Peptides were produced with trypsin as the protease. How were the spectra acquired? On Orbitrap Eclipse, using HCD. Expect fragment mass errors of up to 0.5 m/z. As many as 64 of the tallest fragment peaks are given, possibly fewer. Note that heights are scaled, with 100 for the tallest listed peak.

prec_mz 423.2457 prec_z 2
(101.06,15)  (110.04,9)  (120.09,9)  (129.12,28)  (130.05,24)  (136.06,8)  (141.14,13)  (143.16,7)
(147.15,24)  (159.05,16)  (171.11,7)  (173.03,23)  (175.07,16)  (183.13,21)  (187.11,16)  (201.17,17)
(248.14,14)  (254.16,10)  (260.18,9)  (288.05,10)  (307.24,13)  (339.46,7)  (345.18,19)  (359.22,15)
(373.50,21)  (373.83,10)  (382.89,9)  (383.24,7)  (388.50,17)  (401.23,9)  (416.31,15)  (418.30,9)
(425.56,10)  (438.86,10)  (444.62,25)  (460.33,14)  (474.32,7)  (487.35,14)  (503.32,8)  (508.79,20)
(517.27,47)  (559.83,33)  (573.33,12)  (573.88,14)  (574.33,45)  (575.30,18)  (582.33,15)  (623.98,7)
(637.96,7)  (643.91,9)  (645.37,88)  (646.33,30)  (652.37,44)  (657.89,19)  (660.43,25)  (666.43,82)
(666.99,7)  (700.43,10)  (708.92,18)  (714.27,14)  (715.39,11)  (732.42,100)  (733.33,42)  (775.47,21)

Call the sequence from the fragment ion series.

The neutral mass is 844.477 Da for the 2+ precursor at m/z 423.2457.

Take water plus a proton (19.018) as the start and read the y series from the C-terminus:
y1 175.07: +156.05 = R
y3 359.22: +184.15 = a gap, perhaps A + L/I, or P + S
y5 517.27: +158.05 = a gap, perhaps A + S, or G + T
y6 574.33: +57.06 = G
y7 645.37: +71.04 = A
y8 732.42: +87.05 = S
Going from the last y ion to the whole peptide (MH+): 113.06 = L/I

From the N-terminus, the b series, with one proton (1.007) as its origin:
b2 201.17: +200.16 = a gap, perhaps A + E, or C + P, or L/I + S, or T + V
b 416.31: +215.14 = a gap, perhaps K/Q + S, or N + T
b 487.35: +71.04 = A
Spacing between the final b ion and MH+ minus water: 340.12 = an unassigned stretch

Given the precursor mass, the b ion at 416.31 and the y ion at 517.27 break bonds that are 87.09 apart: S

The steps fix LSAGSA[184.15]R, where a mass stands for residues that they leave open. L = Leu or Ile.

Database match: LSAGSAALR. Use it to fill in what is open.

184.15 Da is AL, whose residues add up to 184.121.
The whole peptide comes to 844.477 Da, against 844.477 measured.

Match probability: 0.99
Annotation:
| m/z | ion |
|---|---|
| 732.42 | y8 |
| 645.37 | y7 |
| 517.27 | y5 |
| 574.33 | y6 |
| 733.33 | y8 isotope |
| 646.33 | y7 isotope |
| 173.03 | a2 |
| 183.13 | b2-H2O |
| 575.30 | y6 isotope |
| 201.17 | b2 |
| 175.07 | y1 |
| 359.22 | y3 |
| 416.31 | b5 |
| 487.35 | b6 |
| 254.16 | b3-H2O |